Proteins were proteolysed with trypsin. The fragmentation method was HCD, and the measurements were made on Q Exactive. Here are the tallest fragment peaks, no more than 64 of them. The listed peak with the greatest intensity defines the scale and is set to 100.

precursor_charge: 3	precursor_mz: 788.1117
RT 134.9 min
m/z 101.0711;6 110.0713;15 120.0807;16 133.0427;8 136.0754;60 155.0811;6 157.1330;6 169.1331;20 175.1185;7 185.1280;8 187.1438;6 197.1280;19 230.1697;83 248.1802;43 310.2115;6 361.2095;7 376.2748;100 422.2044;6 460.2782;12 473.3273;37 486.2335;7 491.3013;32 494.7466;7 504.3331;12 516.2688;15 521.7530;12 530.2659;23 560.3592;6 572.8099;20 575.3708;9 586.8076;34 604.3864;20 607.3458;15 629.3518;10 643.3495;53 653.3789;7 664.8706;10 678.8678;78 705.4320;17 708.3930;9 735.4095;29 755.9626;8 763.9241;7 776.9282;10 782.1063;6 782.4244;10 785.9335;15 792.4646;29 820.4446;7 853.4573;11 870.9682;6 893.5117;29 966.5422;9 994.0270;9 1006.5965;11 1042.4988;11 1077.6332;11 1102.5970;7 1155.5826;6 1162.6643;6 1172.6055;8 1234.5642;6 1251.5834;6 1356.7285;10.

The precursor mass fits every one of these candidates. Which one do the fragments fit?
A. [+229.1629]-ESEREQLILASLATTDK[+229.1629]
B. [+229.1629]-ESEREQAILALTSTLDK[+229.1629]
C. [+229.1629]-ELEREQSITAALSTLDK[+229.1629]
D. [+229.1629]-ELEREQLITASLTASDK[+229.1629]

Answer B: [+229.1629]-ESEREQAILALTSTLDK[+229.1629]. Count the b and y ions that match: 4 for A, 18 for B, 7 for C and 3 for D.

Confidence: near certain
Peaks accounted for:
101.0711	imm. Q
157.1330	int. AI-CO
185.1280	int. AI
230.1697	tag ion
376.2748	y1+
422.2044	b5-NH3++
486.2335	b6-NH3++
491.3013	y2+
494.7466	b6++
521.7530	b7-NH3++
530.2659	b7++
586.8076	b8++
604.3864	y3+
643.3495	b9++
678.8678	b10++
705.4320	y4+
735.4095	b11++
776.9282	b12-H2O++
782.1063	prec-H2O+++
785.9335	b12++
792.4646	y5+
820.4446	b13-H2O++
870.9682	b14-H2O++
893.5117	y6+
994.0270	b16++
1006.5965	y7+
1042.4988	b7-NH3+
1077.6332	y8+
1155.5826	b8-NH3+
1172.6055	b8+
1356.7285	b10+